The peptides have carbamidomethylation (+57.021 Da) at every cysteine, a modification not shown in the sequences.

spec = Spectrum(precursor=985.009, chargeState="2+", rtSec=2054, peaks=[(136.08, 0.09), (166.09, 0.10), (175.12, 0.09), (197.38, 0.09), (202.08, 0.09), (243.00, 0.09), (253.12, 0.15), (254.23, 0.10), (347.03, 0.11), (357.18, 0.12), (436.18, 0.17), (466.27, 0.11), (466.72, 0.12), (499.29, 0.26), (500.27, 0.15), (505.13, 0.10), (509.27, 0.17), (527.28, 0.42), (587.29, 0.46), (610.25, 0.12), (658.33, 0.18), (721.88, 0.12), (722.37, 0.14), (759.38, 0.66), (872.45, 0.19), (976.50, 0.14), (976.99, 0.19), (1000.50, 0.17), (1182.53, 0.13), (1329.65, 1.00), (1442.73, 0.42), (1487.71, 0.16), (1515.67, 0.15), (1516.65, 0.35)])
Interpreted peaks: 175.12 = y1, 500.27 = y4, 587.29 = y5, 658.33 = y6, 759.38 = y7, 872.45 = y8, 1000.50 = y9, 1329.65 = y12, 1442.73 = y13, 721.88 = y13(2+), 357.18 = b4, 527.28 = b6, 509.27 = b6-H2O, 499.29 = a6, 976.50 = p-NH3(2+), 202.08 = int. SN, 976.99 = p-NH3(2+)+i
Rank 1: GIEGGIISNQQITASSTHR, probability 99%
Modifications: none
Molecular formula: C81H137N27O30
Share of listed intensity explained: 68%
Backbone bonds with an ion: 10 of 18
Protein: EGF-like repeat and discoidin I-like domain-containing protein 3 (EDIL3, O43854)
Position in protein: 163-181
Organism: Homo sapiens
Observed mass: 1968.003 Da
Residues whose order the peaks leave open: G1-G4, G5-I6, S8-Q10, S16-H18

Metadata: The biological source of the sample is Homo sapiens. Fragmentation mode: HCD.